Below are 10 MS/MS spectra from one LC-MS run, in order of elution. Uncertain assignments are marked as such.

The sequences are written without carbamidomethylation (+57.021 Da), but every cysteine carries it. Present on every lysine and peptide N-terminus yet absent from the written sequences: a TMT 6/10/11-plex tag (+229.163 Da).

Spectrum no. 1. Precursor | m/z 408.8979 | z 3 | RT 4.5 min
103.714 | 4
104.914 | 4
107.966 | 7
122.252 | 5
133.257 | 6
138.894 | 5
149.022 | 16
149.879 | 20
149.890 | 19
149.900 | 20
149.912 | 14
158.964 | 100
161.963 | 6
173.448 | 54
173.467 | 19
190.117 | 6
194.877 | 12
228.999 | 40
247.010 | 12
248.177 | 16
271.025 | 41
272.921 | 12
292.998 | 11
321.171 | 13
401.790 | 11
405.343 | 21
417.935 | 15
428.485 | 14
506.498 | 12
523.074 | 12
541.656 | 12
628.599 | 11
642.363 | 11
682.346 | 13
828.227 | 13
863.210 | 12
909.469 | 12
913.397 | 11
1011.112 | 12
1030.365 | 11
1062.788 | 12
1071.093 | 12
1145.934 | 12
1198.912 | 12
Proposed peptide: unassigned

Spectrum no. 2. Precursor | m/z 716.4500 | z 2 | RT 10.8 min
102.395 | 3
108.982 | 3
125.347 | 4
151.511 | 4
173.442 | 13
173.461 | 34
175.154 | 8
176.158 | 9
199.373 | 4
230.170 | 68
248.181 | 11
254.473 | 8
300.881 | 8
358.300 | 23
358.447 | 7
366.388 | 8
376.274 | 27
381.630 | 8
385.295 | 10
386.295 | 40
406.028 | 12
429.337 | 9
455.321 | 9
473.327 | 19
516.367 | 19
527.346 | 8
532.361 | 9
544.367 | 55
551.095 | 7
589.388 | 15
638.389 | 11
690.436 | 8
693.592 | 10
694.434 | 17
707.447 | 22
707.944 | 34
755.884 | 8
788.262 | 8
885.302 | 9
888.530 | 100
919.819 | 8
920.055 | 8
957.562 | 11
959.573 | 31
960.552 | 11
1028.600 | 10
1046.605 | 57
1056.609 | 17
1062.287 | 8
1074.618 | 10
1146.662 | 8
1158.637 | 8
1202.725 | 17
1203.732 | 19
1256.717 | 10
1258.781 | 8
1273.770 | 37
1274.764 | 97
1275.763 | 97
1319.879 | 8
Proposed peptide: unassigned

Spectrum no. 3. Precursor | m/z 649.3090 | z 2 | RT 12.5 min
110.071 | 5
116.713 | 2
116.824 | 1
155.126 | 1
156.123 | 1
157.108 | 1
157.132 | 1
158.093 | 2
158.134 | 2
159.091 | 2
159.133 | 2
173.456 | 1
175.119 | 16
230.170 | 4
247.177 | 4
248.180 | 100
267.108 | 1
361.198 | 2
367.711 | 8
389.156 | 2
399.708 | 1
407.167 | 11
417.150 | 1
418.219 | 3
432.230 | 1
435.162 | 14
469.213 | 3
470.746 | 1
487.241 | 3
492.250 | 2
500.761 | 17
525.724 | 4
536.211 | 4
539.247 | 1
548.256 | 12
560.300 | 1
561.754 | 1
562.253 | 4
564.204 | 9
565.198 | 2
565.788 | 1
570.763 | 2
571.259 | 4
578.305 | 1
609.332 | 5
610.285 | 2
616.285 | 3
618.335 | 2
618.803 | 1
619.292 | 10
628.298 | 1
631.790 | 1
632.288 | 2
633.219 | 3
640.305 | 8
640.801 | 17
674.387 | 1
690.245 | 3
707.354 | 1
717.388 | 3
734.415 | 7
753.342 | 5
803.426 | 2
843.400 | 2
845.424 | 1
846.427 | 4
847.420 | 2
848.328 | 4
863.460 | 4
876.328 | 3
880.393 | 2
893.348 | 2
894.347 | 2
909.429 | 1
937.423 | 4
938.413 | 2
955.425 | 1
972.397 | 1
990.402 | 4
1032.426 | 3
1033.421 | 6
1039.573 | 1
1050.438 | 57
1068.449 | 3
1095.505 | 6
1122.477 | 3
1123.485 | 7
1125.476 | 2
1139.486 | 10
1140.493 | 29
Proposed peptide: NSNDGYGWR (35%)
Peaks accounted for:
y1-H2O	157.108
y1-NH3	158.093
Imm-W	159.091
y1	175.119
cleaved tag	230.170
y2	361.198
y3	418.219
precursor-H2O^2	640.305
precursor-NH3^2	640.801
y6	753.342
b6	880.393
a7	909.429
b7	937.423
a8	1095.505
b8	1123.485

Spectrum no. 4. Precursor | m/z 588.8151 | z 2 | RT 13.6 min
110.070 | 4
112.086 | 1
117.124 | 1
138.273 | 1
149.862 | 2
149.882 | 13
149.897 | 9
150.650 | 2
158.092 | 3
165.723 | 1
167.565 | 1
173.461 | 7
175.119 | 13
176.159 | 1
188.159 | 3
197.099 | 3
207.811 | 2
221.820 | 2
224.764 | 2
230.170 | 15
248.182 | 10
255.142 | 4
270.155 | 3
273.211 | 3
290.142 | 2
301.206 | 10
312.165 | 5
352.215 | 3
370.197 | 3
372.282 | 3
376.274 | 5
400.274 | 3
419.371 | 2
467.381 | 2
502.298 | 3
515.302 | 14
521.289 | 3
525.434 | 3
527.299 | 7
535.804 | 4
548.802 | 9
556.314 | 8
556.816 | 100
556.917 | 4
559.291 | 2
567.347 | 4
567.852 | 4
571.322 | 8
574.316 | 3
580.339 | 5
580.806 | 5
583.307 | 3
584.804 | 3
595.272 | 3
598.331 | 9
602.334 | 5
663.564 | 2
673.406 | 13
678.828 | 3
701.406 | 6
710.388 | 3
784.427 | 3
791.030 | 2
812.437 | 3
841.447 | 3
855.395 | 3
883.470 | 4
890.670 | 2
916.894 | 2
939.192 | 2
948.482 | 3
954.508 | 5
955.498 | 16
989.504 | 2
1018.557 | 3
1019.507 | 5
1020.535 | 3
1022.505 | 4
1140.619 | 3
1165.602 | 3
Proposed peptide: AVDSVM[+15.9949]GPR (75%)
Peaks accounted for:
Imm-R-NH3	112.086
y1-NH3	158.092
y1	175.119
cleaved tag	230.170
y2-NH3	255.142
a1	273.211
b1	301.206
y3-NH3	312.165
a2	372.282
b2	400.274
b3	515.302
precursor-CH4SO^2	556.816
y6-CH4SO	598.331
b4	602.334
a5	673.406
b5	701.406

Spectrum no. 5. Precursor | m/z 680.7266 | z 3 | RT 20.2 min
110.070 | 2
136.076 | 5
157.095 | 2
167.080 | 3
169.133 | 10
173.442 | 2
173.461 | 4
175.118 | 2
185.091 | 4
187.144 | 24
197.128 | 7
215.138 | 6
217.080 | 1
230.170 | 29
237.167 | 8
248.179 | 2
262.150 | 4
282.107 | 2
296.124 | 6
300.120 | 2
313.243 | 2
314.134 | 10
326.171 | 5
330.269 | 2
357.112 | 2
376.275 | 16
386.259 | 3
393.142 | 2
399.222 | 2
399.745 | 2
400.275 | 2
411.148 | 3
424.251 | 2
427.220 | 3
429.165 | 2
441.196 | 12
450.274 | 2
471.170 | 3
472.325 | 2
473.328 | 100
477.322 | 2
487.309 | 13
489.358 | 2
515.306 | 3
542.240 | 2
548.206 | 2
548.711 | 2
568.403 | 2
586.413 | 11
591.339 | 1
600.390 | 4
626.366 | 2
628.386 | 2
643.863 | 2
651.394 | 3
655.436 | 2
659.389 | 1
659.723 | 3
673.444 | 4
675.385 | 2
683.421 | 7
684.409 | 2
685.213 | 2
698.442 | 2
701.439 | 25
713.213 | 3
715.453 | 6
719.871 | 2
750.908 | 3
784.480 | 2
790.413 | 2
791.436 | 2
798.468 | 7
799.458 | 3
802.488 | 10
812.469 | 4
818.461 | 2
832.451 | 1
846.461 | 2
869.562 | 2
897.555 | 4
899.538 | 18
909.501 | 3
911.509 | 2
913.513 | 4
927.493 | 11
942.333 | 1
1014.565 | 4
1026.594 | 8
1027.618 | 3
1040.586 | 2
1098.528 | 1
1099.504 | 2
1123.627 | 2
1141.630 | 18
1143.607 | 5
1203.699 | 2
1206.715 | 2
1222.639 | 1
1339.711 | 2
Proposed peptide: unknown

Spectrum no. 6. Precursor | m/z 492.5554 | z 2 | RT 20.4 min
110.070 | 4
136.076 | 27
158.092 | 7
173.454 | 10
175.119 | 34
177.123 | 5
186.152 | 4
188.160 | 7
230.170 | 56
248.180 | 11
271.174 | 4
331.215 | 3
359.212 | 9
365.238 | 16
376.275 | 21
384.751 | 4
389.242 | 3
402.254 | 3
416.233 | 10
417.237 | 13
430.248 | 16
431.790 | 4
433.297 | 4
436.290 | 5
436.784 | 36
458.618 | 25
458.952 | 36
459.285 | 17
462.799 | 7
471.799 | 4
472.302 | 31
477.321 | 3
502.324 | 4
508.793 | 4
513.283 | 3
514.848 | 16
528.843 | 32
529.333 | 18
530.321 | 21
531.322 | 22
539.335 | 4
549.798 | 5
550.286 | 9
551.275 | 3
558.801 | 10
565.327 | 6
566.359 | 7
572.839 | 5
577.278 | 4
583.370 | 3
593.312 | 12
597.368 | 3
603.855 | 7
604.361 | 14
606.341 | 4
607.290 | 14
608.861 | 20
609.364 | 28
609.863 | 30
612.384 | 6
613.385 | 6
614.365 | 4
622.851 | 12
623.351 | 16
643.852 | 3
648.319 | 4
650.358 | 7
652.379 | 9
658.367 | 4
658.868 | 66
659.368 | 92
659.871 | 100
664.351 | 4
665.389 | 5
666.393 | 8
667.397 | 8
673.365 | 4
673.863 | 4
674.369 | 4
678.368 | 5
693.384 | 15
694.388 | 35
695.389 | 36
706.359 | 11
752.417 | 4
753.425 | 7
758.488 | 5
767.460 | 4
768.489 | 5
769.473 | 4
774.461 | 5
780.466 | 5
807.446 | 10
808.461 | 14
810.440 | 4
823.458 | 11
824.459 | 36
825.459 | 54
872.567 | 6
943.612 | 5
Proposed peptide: not identified

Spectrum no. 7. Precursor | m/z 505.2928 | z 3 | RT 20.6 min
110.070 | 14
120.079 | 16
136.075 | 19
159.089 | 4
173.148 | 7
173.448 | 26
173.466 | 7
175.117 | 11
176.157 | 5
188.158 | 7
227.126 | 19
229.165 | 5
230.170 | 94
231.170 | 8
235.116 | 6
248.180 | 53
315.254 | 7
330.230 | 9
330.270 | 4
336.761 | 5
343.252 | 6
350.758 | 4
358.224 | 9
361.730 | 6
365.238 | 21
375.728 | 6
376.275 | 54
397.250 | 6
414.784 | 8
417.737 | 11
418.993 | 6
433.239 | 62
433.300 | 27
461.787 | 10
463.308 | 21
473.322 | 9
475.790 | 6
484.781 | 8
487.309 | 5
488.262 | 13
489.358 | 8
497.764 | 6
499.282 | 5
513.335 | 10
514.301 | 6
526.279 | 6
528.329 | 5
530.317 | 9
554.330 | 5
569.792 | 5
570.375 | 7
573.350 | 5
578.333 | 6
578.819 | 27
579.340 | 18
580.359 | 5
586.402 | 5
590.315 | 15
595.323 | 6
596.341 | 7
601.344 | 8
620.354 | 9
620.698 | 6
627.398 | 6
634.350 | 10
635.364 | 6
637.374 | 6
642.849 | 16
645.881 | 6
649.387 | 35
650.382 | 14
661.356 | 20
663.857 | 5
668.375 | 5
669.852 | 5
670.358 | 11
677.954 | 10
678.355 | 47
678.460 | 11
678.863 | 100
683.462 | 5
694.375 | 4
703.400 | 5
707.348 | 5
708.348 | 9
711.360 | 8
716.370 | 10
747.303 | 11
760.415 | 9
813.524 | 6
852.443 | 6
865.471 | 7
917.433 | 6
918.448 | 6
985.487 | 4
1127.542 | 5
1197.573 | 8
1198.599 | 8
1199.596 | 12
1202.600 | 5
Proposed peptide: unassigned

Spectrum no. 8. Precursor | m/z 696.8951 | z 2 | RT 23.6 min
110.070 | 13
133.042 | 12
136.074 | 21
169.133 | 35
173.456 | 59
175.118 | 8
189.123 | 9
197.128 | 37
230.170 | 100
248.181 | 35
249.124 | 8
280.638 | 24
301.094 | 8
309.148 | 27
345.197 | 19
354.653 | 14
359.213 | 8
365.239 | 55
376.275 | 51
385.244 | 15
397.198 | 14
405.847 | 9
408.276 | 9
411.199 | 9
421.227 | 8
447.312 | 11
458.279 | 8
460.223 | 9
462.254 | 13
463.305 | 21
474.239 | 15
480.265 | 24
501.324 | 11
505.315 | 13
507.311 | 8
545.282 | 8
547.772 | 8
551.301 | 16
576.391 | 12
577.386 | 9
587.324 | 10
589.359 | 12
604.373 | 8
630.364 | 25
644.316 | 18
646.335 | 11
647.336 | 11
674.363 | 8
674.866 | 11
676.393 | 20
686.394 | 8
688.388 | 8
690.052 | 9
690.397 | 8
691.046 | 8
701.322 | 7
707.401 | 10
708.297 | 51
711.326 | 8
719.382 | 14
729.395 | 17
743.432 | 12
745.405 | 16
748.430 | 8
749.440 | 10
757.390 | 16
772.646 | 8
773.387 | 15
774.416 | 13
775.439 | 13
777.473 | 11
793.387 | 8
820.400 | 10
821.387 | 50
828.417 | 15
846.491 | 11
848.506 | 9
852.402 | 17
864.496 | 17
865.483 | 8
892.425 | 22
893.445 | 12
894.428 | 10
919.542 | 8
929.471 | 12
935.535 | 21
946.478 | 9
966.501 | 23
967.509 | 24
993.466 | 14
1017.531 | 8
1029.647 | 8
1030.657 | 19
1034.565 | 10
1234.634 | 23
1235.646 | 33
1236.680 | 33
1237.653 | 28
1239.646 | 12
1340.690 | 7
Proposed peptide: EDAVEIMK (90%)
Formula: C55[13C]8H107N11[15N]2O19S; Precursor error: +1.5 ppm
Peaks accounted for:
cleaved tag	230.170
b1	359.213
y1	376.275
b2	474.239
y2	507.311
b3	545.282
precursor-NH3^2	688.388
y4	749.440
b5	773.387
y5	848.506
y6	919.542
b7	1017.531
y7	1034.565

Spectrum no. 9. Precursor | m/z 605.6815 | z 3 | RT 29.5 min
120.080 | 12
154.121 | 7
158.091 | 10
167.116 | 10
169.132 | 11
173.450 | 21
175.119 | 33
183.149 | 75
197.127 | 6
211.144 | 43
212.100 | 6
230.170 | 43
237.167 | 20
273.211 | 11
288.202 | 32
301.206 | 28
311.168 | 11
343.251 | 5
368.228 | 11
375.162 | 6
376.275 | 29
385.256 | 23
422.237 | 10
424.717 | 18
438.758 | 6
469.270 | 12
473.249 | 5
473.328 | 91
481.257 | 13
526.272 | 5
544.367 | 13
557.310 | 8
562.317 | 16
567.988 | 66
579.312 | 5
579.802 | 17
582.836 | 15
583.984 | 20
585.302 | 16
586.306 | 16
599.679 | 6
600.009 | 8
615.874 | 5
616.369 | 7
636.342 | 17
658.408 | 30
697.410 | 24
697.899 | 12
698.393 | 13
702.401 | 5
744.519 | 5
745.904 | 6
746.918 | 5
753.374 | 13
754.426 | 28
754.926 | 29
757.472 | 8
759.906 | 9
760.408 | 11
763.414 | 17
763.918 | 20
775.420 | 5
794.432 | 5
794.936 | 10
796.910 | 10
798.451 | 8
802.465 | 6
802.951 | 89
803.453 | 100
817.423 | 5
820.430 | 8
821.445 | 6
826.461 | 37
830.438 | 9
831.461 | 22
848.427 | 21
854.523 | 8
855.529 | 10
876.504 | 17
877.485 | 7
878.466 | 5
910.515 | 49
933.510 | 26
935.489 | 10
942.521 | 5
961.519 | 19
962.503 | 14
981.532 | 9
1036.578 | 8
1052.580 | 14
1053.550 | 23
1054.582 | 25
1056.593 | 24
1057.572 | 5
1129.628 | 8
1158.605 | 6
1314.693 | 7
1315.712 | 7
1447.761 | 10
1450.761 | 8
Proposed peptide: no confident match

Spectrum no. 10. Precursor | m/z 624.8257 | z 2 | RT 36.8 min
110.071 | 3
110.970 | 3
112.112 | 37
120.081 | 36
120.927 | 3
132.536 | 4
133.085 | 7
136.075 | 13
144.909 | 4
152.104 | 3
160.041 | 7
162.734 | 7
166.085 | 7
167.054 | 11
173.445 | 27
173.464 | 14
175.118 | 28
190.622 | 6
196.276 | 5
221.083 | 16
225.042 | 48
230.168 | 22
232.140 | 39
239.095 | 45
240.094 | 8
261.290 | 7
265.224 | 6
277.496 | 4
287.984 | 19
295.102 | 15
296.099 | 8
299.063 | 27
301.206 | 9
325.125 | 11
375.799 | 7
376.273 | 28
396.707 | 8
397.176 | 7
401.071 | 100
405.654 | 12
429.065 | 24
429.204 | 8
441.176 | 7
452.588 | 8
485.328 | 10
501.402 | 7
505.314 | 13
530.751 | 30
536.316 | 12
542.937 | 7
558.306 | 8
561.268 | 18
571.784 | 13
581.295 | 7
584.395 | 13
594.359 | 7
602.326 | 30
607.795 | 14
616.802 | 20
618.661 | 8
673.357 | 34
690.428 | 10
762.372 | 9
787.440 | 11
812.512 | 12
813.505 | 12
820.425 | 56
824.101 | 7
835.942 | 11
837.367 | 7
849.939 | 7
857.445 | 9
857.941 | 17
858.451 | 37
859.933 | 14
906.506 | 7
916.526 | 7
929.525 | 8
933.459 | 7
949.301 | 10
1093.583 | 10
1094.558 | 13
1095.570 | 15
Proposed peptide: no reliable match

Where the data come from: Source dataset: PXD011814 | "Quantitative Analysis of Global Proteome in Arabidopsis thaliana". The origin of the sample is Arabidopsis thaliana. The peptides come from proteins digested with trypsin. Fragment spectra were generated by HCD and measured on Q Exactive.